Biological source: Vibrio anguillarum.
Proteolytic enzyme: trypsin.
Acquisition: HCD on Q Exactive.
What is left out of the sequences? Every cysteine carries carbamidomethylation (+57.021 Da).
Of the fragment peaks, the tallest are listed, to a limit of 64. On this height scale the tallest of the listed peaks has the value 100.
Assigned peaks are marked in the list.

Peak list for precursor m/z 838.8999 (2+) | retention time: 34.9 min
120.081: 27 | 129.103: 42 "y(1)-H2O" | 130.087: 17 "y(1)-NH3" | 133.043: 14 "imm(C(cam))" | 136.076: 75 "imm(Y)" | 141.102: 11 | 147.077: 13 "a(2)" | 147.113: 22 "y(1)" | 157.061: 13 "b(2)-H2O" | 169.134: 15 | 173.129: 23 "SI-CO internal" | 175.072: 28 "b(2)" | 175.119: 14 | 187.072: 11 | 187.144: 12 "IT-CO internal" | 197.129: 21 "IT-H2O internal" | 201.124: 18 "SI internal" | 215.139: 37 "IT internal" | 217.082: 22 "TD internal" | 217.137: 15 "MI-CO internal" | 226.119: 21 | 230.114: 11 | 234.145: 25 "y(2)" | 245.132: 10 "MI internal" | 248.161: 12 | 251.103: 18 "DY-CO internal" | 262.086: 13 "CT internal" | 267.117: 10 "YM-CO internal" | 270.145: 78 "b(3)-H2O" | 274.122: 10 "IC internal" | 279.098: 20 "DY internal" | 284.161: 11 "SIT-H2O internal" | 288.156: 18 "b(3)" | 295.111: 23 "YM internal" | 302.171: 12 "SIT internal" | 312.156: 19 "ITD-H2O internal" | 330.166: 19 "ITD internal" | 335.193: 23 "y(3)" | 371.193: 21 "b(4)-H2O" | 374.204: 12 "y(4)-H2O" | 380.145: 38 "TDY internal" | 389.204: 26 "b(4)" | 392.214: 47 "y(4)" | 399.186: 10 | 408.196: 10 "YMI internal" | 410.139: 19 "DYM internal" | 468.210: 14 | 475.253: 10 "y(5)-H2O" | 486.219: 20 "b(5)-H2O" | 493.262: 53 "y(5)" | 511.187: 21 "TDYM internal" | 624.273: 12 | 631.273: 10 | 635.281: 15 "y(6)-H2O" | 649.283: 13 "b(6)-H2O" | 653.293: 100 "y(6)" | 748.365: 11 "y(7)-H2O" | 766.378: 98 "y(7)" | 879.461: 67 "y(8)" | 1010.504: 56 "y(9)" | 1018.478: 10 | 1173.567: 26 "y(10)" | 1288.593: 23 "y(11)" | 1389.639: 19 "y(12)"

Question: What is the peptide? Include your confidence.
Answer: SSITDYMIICTGTSK [very high, 99%]

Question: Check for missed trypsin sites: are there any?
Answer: No, none.

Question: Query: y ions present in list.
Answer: y1, y2, y3, y4, y5, y6, y7, y8, y9, y10, y11 and y12.

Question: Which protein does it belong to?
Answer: Ribosomal silencing factor RsfS (rsfS, A0A289GAT7), residues 31 to 45.

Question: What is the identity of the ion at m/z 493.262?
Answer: At m/z 493.262 the ion is y(5), which denotes the last 5 residues (TGTSK), charge 1+.